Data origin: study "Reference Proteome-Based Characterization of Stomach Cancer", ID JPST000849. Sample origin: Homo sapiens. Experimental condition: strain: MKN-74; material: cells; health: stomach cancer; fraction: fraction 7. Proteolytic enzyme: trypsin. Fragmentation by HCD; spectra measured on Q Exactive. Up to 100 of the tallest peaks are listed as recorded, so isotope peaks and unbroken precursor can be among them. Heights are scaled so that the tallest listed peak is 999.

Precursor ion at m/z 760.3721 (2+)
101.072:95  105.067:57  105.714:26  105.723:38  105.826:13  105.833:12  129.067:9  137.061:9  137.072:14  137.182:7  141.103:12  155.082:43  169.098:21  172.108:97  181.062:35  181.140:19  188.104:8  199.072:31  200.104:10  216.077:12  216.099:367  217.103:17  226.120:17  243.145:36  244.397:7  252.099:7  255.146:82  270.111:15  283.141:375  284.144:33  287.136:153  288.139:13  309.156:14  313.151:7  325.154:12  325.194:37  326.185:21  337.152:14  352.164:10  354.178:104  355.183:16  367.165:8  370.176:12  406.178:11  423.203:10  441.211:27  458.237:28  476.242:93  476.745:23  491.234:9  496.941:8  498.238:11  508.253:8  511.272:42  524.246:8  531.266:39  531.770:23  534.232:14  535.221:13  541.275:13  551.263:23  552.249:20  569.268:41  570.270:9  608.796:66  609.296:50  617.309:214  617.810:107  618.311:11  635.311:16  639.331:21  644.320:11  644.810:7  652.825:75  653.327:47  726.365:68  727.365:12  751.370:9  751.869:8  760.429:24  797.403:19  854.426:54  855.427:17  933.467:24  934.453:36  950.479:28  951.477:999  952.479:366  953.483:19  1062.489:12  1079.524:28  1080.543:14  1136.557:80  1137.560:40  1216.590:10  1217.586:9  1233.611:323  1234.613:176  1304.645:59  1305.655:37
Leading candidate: SQAPGQPGASQWGSR(+6.02)
Confidence in the match: 0.99
Mods: a heavy SILAC label on R15; Chemical formula: C57[13C]6H96N22O22; Share of listed intensity explained: 88%; Bond coverage: 12 of 14; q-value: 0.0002; Source protein: DAZ-associated protein 1 (DAZAP1, Q96EP5)
Labelled peaks: 101.072: immonium Q | 129.067: internal GA | 141.103: internal AP-CO | 155.082: internal PG | 169.098: internal AP | 172.108: internal QA-CO | 181.140: y1 | 188.104: a2 | 199.072: b2-NH3 | 200.104: internal QA | 216.099: b2 | 217.103: b2 13C | 226.120: internal QP | 270.111: b3-NH3 | 283.141: internal PGQ | 284.144: internal PGQ 13C | 287.136: b3 | 288.139: b3 13C | 313.151: internal PGAS | 325.194: y3 | 354.178: internal QAPG | 355.183: internal QAPG 13C | 367.165: b4-NH3 | 423.203: b5-H2O | 441.211: b5 | 476.242: y9^2 | 476.745: y9^2 13C | 508.253: internal PGQPGA | 511.272: y4 | 531.266: y10-H2O^2 | 531.770: y10-H2O^2 13C | 541.275: a6 | 551.263: b6-H2O | 552.249: b6-NH3 | 569.268: b6 | 570.270: b6 13C | 608.796: y12-NH3^2 | 609.296: y12-NH3^2 13C | 617.309: y12^2 | 617.810: y12^2 13C | 618.311: y12^2 13C2 | 639.331: y5 | 644.320: y13-NH3^2 | 652.825: y13^2 | 653.327: y13^2 13C | 726.365: y6 | 727.365: y6 13C | 751.370: precursor-H2O^2 | 751.869: precursor-H2O^2 13C | 797.403: y7 | 854.426: y8 | 855.427: y8 13C | 933.467: y9-H2O | 934.453: y9-NH3 | 951.477: y9 | 952.479: y9 13C | 953.483: y9 13C2 | 1079.524: y10 | 1136.557: y11 | 1137.560: y11 13C | 1216.590: y12-NH3 | 1217.586: y12-NH3 13C | 1233.611: y12 | 1234.613: y12 13C | 1304.645: y13 | 1305.655: y13 13C